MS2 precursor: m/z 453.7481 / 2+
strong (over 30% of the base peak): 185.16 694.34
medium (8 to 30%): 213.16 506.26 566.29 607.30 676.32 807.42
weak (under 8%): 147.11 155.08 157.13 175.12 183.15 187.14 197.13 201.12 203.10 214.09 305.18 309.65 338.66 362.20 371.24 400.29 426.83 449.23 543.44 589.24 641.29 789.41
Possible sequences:
1) VLSTGSGGTK	0.50
2) VISTGSGGTK	0.50
Measured neutral mass: 905.482 Da
Labelled peaks for the leading candidate:
y1: 147.11
a2: 185.16
int LS: 201.12
b2: 213.16
y3: 305.18
y8-H2O++: 338.66
y4: 362.20
y5: 449.23
y6: 506.26
y7: 607.30
y8-H2O: 676.32
y8: 694.34
y9-H2O: 789.41
y9: 807.42

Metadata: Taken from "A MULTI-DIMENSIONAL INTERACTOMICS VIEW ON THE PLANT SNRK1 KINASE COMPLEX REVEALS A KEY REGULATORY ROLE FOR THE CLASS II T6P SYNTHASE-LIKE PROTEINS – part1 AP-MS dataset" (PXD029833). The sample material stems from Arabidopsis thaliana. Digestion: trypsin.